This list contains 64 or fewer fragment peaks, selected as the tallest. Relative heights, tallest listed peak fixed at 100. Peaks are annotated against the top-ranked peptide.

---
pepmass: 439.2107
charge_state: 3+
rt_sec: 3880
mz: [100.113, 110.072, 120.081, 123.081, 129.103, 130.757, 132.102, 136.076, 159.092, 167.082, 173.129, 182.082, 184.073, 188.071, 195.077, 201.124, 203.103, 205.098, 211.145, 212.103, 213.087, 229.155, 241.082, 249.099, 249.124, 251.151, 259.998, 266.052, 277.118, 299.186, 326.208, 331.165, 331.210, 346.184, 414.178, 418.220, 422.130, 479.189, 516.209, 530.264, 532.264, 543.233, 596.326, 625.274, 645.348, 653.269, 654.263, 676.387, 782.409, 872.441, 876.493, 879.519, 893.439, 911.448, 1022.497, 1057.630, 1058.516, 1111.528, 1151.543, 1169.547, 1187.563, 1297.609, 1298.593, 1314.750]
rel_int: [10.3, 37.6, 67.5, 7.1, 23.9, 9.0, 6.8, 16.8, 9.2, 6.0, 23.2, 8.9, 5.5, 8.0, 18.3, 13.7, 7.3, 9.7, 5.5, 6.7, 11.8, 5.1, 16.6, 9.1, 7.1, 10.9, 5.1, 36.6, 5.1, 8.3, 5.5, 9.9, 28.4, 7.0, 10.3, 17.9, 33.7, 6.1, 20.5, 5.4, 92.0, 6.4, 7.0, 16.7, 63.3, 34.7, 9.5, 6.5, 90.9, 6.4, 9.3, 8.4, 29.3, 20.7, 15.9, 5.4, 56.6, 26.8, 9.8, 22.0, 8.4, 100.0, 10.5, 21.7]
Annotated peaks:
m/z 205.098: y1 +W
m/z 418.220: y3 +GR
m/z 532.264: y4 +N
m/z 645.348: y5 +I
m/z 782.409: y6 +H
m/z 911.448: y7 +E
m/z 1058.516: y8 +F
m/z 1187.563: y9 +E
m/z 1111.528: b9
m/z 893.439: y7-H2O
m/z 1169.547: y9-H2O
m/z 241.082: b2-NH3
m/z 516.209: b4-H2O
m/z 653.269: b5-H2O
m/z 249.124: int(EF-CO)
m/z 251.151: int(HI)
m/z 277.118: int(EF)
m/z 414.178: int(FEH)
m/z 110.072: immonium H
m/z 120.081: immonium F
m/z 159.092: immonium W
Possible peptides:
#1 QEFEHINGRW [99%]
Modified residues: none | Calculated mass: 1314.6105 Da | Mass error: -0.2 ppm | Stretches of unproven order: G8-R9

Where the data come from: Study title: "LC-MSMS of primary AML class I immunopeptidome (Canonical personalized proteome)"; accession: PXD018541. The sample material stems from Homo sapiens. Sample conditions: material: xenograft tumor from NSG mouse; clinical group: acute myeloid leukemia; extract: MHC class I peptides. These are peptides measured without any protease digest. Instrument for these spectra: Q Exactive HF.